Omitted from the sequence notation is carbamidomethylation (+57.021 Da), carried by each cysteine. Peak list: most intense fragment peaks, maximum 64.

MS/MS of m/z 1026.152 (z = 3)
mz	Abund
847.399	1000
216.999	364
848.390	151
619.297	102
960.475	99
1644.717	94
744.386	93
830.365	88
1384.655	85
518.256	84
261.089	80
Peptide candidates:
  QFAHFLQSEQGQMELNDLLPMTNQEK, 0.60
Measured neutral mass: 3075.434 Da
Annotated peaks: internal-ME at 261.089, y4+ at 518.256, y5+ at 619.297, b6+ at 744.386, y7-NH3+ at 830.365, y7+ at 847.399, y8+ at 960.475, b12-NH3+ at 1384.655, b14-NH3+ at 1644.717

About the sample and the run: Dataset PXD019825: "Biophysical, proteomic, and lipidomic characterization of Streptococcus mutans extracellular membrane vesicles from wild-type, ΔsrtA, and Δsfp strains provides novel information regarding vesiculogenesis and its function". Sample source (organism): Streptococcus mutans serotype C. Sample conditions: material: cytoplasmic membrane; medium: Terleckyj defined medium; genotype: srtA deletion. Enzymatic digestion was performed using trypsin. Source instrument: Q Exactive HF.